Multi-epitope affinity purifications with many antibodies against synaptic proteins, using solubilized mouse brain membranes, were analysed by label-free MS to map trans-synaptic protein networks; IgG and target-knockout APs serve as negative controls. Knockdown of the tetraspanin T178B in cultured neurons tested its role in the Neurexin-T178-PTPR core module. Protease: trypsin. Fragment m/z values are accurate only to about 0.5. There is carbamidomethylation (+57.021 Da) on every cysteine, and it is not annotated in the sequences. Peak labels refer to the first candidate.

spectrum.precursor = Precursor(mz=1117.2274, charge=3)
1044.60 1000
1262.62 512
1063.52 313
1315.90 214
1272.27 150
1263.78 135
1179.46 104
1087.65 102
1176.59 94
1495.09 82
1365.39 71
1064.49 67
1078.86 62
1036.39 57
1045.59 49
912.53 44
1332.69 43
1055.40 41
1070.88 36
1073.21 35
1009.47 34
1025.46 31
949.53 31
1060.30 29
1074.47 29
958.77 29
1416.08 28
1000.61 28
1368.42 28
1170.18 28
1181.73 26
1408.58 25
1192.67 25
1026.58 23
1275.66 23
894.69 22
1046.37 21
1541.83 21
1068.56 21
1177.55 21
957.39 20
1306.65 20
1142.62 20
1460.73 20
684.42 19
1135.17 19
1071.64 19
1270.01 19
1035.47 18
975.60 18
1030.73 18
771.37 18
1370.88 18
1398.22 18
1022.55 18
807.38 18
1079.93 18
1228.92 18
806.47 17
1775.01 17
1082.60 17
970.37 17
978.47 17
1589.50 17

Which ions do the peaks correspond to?
y10 at 1063.52; y11 +L at 1176.59; y12 +V at 1275.66; y13 +G at 1332.69; y21++ at 1044.60; y23++ +LR at 1179.46; y25++ +SV at 1272.27; y26++ +S at 1315.90; y27++ +V at 1365.39; y30++ +GTT at 1495.09; b12 at 1262.62; b20++ at 1009.47; b22++ +GV at 1087.65; b24++ +LP at 1192.67; y23-H2O++ at 1170.18; y26-H2O++ at 1306.65; b20-H2O++ at 1000.61; y10 M+1 at 1064.49; y11 M+1 at 1177.55; b12 M+1 at 1263.78

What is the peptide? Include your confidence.
DFVGTTVSSVLRPGGDVSGWGVLPCPVAHTQGP (99%)

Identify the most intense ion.
m/z 1044.60: y21++, the last 21 residues (PGGDVSGWGVLPCPVAHTQGP), charge 2+.

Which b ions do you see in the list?
b12, b20, b22 and b24.

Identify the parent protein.
LHFPL tetraspan subfamily member 4 protein (Lhfpl4, Q5U4E0, Mus musculus), residues 215 to 247.